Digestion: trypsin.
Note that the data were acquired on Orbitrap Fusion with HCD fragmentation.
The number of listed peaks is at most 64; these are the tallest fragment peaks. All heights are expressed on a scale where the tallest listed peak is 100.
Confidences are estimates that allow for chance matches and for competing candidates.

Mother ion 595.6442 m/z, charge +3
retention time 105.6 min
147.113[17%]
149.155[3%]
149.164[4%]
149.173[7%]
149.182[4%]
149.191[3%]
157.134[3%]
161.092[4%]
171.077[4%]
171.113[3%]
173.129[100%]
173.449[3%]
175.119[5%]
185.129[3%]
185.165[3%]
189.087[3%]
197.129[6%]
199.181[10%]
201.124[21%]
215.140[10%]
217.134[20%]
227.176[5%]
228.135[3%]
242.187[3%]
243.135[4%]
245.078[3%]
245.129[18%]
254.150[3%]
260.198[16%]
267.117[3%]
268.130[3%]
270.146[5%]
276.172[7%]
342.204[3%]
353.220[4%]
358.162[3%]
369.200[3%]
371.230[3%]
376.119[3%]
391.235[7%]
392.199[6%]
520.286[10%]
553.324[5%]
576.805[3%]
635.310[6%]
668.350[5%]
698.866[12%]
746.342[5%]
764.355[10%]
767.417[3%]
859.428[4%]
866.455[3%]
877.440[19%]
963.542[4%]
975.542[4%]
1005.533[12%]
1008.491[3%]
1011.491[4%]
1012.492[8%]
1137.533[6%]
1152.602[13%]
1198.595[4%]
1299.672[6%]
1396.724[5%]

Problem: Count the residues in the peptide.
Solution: Number of residues: 15.

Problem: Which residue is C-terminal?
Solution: It is lysine (K).

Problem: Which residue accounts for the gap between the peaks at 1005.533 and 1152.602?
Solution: They sit 147.069 apart, and that matches phenylalanine (F) (residue mass 147.068).

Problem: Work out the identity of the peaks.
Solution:
mz,ion
147.113,y1+ +K
260.198,y2+ +L
520.286,y4+ +ME
635.310,y5+ +D
764.355,y6+ +E
877.440,y7+ +L
1005.533,y8+ +K
1152.602,y9+ +F
576.805,y9++
1299.672,y10+ +F
1396.724,y11+ +P
698.866,y11++
201.124,b2+ +SL
242.187,y2-H2O+
371.230,y3-H2O+
746.342,y6-H2O+
859.428,y7-H2O+
270.146,b3-H2O+
173.129,a2+
161.092,internal-ST-CO
171.077,internal-ST-H2O
189.087,internal-ST
215.140,internal-LE-CO
217.134,internal-PF-CO
243.135,internal-LE
245.078,internal-ED
245.129,internal-PF
276.172,internal-FK
358.162,internal-LED
376.119,internal-EDM
392.199,internal-PFF

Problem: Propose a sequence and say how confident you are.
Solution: SLSTPFFKLEDMELK
Conf.: 0.99

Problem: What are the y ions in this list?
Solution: y1, y2, y4, y5, y6, y7, y8, y9, y10 and y11.

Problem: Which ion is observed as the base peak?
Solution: The peak at m/z 173.129 is the ion a2+, which here means the first 2 residues (SL), charge 1+, minus CO.